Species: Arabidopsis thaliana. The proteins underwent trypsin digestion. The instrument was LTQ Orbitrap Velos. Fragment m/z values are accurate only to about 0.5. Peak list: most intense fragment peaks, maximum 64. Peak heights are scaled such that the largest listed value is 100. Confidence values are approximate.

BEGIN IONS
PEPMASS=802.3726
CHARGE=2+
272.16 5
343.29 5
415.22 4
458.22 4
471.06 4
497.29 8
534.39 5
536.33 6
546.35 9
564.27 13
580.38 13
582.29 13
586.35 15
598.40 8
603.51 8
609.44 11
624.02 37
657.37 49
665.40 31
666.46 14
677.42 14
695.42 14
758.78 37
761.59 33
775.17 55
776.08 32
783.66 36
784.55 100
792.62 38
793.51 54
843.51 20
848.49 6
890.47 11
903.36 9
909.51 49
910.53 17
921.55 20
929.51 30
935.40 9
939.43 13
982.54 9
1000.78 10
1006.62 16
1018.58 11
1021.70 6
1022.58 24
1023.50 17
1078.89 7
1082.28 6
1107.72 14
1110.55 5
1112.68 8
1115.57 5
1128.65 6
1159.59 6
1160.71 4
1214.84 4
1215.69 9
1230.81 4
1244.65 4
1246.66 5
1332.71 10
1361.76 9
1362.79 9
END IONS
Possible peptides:
* (ac)-SLDSHIEDQFASGR, probability 0.65
* other, probability 0.35
Fragment annotation: 793.51 precursor-18(2+), 909.51 y8, 624.02 y11(2+), 665.40 y6, 1022.58 y9, 921.55 b8-18, 1023.50 y9 13C, 910.53 y8 13C, 695.42 b6, 677.42 b6-18, 666.46 y6 13C, 582.29 b5, 564.27 b5-18, 939.43 b8, 580.38 y10(2+), 1361.76 y12, 1362.79 y12 13C, 1159.59 y10, 1246.66 y11, 534.39 b9(2+), 1160.71 y10 13C